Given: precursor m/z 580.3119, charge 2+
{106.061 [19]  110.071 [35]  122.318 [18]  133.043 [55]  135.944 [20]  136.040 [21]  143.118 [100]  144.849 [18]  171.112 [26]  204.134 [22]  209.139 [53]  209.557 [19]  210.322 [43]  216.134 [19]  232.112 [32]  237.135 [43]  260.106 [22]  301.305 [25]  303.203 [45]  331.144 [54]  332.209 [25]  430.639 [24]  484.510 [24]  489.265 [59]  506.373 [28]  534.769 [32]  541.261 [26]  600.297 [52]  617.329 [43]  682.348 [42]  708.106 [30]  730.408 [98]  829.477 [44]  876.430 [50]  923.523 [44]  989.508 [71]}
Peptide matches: no confident match

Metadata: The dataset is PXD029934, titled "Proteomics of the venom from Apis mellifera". The analysed material came from Apis mellifera. Experimental condition: material: crude venom. The proteins were cleaved with trypsin. The measurements were made on Q Exactive HF-X.